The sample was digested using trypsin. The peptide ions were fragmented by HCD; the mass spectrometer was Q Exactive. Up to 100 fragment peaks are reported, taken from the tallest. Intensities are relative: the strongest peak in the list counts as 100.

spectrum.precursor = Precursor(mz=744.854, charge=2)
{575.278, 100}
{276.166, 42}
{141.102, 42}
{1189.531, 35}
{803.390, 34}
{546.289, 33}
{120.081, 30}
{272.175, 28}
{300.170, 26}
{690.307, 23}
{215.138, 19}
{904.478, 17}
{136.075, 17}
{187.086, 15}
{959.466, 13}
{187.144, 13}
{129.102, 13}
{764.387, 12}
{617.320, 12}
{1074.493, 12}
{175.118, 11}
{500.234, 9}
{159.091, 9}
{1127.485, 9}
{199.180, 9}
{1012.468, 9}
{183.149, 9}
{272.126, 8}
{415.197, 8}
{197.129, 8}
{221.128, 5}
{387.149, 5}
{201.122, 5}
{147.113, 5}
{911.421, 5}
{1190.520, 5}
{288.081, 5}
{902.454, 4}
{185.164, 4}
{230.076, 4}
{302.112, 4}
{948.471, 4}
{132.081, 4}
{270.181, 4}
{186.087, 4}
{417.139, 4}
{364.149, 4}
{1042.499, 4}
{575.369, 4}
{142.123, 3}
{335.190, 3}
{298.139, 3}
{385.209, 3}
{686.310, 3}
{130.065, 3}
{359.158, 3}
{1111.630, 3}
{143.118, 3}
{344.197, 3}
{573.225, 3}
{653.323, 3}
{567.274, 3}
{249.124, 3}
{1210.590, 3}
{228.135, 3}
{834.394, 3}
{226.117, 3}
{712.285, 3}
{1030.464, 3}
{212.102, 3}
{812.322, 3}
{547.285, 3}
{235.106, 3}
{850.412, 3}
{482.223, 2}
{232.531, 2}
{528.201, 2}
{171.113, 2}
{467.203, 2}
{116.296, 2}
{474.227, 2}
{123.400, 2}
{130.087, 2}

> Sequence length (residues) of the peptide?
Residue count: 13.

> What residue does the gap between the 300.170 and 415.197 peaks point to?
Taking the difference yields 115.027, in agreement with aspartate (D), residue mass 115.027.

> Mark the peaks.
y1 175.118, y2 276.166, y5 575.278, y6 690.307, y7 803.390, y8 902.454, y9 959.466, y10 1074.493, y11 1189.531, b2 300.170, b3 415.197, b6 686.310, a2 272.175, int. GVI 270.181, int. DGV 272.126, int. DDG 288.081, int. WD 302.112, int. DGVI 385.209, int. DDGV 387.149, int. WDD 417.139, Imm-W 159.091

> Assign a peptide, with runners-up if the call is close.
{"LWDDGVIDPSDTR": "99%"}

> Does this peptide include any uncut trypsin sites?
Zero missed sites.